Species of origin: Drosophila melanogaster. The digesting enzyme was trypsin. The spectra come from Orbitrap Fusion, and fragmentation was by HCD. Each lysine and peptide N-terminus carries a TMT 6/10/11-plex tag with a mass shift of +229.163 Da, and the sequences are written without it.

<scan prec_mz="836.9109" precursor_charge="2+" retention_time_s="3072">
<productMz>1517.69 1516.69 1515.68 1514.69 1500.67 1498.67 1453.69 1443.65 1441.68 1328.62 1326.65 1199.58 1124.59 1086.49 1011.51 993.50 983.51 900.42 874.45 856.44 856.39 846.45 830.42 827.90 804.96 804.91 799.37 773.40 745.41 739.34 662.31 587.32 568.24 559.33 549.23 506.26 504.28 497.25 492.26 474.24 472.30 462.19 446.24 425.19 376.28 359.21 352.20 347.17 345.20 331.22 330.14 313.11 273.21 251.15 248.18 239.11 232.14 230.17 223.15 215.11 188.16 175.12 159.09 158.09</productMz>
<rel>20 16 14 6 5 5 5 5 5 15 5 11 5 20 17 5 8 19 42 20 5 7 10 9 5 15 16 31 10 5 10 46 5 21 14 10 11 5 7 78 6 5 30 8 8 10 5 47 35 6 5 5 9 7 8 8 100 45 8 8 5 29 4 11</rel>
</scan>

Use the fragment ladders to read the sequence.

Precursor: m/z 836.9109; charge: 2+; neutral mass: 1671.807 Da.

The y ladder begins at 19.018 (water plus a proton) and is read from the C-terminus:
y1 175.12: +156.10 = R
y2 232.14: +57.02 = G
y3 347.17: +115.03 = D
y4 462.19: +115.02 = D
y5 549.23: +87.04 = S
y6 662.31: +113.08 = L/I
y7 799.37: +137.06 = H
y8 900.42: +101.05 = T
y9 1086.49: +186.07 = W
y10 1199.58: +113.09 = L/I
y11 1328.62: +129.04 = E
From the last y ion to the intact peptide (MH+): 344.19 = D with the terminal +229.16

b ladder (N-terminus first), start = proton (1.007):
b1 345.20: +344.19 = D with the terminal +229.16
b2 474.24: +129.04 = E
b3 587.32: +113.08 = L/I
b4 773.40: +186.08 = W
b5 874.45: +101.05 = T
b6 1011.51: +137.06 = H
b7 1124.59: +113.08 = L/I
b9 1326.65: +202.06 = a gap that could be A + M, or C + V, or D + S
b10 1441.68: +115.03 = D
Between the last b ion and the whole peptide (MH+ - H2O): 213.12 = a gap that could be G + R, or N + V

The peptide DEIWTHISDDGR is the match, with a theoretical mass of 1671.806 Da. The masses do not tell L from I, so that choice is not read from the ladders.

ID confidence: 99%
Fragment assignments: 158.09: y1-NH3, 159.09: Imm-W, 175.12: y1, 215.11: y2-NH3, 223.15: HI-CO internal, 230.17: whole tag, 232.14: y2, 239.11: TH internal, 251.15: HI internal, 330.14: y3-NH3, 345.20: b1, 347.17: y3, 352.20: THI internal, 425.19: WTH internal, 446.24: a2, 462.19: y4, 474.24: b2, 497.25: b6-H2O²⁺, 506.26: b6²⁺, 549.23: y5, 559.33: a3, 587.32: b3, 662.31: y6, 745.41: a4, 773.40: b4, 799.37: y7, 827.90: precursor-H2O²⁺, 846.45: a5, 856.44: b5-H2O, 874.45: b5, 900.42: y8, 983.51: a6, 993.50: b6-H2O, 1011.51: b6, 1086.49: y9, 1124.59: b7, 1199.58: y10, 1326.65: b9, 1328.62: y11, 1441.68: b10